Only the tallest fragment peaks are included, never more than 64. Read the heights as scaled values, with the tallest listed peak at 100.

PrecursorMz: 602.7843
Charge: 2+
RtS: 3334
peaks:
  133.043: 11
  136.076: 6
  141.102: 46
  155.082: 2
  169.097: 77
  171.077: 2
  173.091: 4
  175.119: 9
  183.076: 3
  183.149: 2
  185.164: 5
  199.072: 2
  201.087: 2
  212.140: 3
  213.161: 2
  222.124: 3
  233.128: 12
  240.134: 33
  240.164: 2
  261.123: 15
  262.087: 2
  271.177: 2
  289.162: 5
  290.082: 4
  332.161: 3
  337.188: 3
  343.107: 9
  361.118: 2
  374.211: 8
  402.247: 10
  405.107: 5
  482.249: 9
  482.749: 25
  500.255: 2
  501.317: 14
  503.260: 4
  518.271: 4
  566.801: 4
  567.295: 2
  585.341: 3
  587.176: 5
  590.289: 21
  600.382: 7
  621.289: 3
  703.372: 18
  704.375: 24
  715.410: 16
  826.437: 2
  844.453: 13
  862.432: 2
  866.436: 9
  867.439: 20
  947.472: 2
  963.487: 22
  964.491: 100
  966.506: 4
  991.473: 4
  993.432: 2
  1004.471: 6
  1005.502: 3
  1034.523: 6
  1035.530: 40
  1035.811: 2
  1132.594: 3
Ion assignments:
- 133.043: immonium C(cam)
- 173.091: a2
- 175.119: y1
- 183.076: b2-H2O
- 201.087: b2
- 289.162: y2
- 343.107: b3-H2O
- 361.118: b3
- 402.247: y3
- 501.317: y4
- 587.176: b5-H2O
- 600.382: y5
- 715.410: y6
- 826.437: y7-H2O
- 844.453: y7
Putative peptide: EAC[+57.0215]EDVVLNR [very strong]
Mods: carbamidomethylation on C3; Mass error: -1.1 ppm; Explained intensity: 16%; Bond coverage: 8 of 9; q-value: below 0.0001; Measured neutral mass: 1203.554 Da; Order not shown by the fragments: E1-A2
Likely co-fragmented peptide: APAPYLSEAQR, charge 2, m/z 601.81; its peaks: b2 169.097, b3 240.134, b4 337.188, y4 503.260, y5 590.289, y6 703.372, y7 866.436, y8 963.487, y9 1034.523

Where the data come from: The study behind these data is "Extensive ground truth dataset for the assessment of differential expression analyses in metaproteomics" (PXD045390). Proteolysis was carried out with trypsin. Mass spectrometer Orbitrap Exploris 480, fragmentation HCD.